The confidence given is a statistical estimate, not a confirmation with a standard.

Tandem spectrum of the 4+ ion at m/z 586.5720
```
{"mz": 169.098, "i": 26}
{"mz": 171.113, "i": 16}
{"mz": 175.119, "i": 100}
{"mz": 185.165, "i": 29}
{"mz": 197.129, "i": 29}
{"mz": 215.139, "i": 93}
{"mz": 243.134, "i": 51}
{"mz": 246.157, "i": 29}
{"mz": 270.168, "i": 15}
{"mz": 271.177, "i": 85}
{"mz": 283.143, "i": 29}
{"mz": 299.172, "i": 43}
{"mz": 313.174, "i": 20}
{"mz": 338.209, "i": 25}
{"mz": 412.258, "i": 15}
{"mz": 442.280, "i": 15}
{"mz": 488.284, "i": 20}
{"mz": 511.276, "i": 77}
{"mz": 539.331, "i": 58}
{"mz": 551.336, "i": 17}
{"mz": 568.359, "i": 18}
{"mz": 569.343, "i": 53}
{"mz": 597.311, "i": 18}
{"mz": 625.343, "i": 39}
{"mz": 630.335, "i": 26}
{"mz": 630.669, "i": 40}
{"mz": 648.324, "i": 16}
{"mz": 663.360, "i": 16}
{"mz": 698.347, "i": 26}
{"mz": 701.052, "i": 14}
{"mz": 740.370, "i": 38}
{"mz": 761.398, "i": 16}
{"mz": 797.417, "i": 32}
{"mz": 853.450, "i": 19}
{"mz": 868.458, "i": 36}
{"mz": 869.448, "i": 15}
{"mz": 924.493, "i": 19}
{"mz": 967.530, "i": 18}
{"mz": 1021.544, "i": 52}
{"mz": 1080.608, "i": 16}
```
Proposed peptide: ELLVVTRPEDVAPALDHLEAR, 0.99
Molecular formula: C103H171N29O33
Backbone bonds with an ion: 12 of 20
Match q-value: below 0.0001
From protein: Aminodeoxychorismate synthase, subunit I (Pden_4435, A1BAF5)
Organism: Paracoccus denitrificans
Measured neutral mass: 2342.259 Da
What each peak is: [(169.098, "internal-AP"), (171.113, "internal-VA"), (175.119, "y1"), (215.139, "a2"), (243.134, "b2"), (246.157, "y2"), (313.174, "y5^2"), (338.209, "b3-18"), (488.284, "y4"), (511.276, "y9^2"), (597.311, "y16^3"), (625.343, "y5"), (630.335, "y17^3"), (630.669, "y17^3 iso1"), (663.360, "y18^3"), (701.052, "y19^3"), (740.370, "y6"), (853.450, "y7"), (924.493, "y8"), (1021.544, "y9")]

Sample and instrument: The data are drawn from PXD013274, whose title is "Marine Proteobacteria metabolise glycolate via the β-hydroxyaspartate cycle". This sample is of Paracoccus denitrificans PD1222 origin. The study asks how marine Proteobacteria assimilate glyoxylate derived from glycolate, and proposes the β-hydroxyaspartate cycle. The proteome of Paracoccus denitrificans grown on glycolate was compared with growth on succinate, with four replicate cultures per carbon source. Recorded for this sample: strain: PD1222; material: cells; time: mid-exponential phase; extract: SDS lysate, tryptic peptides (SP3). The digest was prepared with trypsin. Mass spectrometer used: Q Exactive.